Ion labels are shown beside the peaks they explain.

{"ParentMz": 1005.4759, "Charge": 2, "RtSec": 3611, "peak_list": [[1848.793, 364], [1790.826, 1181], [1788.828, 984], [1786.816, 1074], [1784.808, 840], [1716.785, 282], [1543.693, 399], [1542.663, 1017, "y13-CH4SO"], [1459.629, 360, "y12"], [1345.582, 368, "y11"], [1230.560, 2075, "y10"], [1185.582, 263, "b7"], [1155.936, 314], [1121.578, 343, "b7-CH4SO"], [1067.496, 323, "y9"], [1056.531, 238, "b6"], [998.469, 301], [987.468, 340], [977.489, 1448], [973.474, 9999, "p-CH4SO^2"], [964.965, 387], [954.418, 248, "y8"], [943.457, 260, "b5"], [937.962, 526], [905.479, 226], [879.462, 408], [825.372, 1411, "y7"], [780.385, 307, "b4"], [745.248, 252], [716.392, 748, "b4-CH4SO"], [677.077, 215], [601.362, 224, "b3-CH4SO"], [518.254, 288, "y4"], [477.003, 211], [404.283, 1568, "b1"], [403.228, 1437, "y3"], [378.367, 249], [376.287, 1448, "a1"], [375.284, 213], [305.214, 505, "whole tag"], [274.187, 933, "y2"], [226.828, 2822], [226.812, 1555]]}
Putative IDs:
1. (tmtpro)-VM(ox)NDYLEGSYDEVR, 0.99
Modified residues: a TMTpro tag on the N-terminus and oxidation on M2
Molecular formula: C80[13C]7H133N19[15N]2O31S
Mass error: -0.0 ppm
Intensity explained: 63%
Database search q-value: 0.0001
From protein: ATP synthase gamma chain (atpG, Q6MGM6)
Protein positions: 156-169
Species: Bdellovibrio bacteriovorus
Order not shown by the fragments: G8-Y10, V13-R14

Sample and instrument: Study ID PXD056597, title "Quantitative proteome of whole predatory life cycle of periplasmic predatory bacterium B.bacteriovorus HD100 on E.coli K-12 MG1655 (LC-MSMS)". The sample was taken from Bdellovibrio bacteriovorus HD100. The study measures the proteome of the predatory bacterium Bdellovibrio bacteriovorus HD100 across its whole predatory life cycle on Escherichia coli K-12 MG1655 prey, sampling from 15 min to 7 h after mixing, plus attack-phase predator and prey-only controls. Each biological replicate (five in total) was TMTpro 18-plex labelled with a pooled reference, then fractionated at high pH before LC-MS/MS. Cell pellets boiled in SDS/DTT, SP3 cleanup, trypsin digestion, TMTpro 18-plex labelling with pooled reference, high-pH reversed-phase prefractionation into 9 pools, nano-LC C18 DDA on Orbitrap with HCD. Recorded for this sample: strain: HD100 and K-12 MG1655; material: cell pellet; genotype: wild type; medium: Ca/HEPES buffer. enzyme=trypsin. Measured on Orbitrap Fusion Lumos.